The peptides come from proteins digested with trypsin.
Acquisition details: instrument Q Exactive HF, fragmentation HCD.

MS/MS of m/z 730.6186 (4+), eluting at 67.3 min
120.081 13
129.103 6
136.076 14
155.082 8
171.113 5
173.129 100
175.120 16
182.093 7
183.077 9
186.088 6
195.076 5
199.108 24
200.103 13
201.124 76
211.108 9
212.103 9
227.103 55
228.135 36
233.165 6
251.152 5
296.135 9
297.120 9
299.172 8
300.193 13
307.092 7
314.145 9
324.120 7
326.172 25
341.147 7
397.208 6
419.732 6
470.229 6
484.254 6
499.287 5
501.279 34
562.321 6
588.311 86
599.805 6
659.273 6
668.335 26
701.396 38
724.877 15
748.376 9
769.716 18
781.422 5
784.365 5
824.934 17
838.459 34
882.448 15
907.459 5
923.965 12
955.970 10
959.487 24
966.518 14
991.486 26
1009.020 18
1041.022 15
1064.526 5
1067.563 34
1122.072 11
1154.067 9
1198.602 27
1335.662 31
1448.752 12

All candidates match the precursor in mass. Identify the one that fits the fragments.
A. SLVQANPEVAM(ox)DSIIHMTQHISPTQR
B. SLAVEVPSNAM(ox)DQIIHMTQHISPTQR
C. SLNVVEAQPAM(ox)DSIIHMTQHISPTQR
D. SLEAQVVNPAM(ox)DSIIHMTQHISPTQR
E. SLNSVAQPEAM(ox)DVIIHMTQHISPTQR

The answer is A.

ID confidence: 99%
Peak annotations:
171.113	int VA
173.129	a2
175.120	y1
186.088	int AN
199.108	int PT
200.103	int QA
201.124	b2
212.103	int NP
227.103	int PE
228.135	int VQ
251.152	int IH
299.172	int VQA
300.193	b3
314.145	int QAN
326.172	int PEV
341.147	int NPE
397.208	int PEVA
419.732	y7++
484.254	y4-NH3
499.287	b5
501.279	y4
588.311	y5
599.805	y10++
659.273	int PEVAM(ox)D
668.335	y11++
701.396	y6
724.877	y12++
769.716	y20+++
781.422	y13++
824.934	y14++
838.459	y7
882.448	y15++
923.965	y16-CH4SO++
955.970	y16++
959.487	y17-CH4SO++
966.518	y8
991.486	y17++
1009.020	y18-CH4SO++
1041.022	y18++
1067.563	y9
1122.072	y20-CH4SO++
1154.067	y20++
1198.602	y10
1335.662	y11
1448.752	y12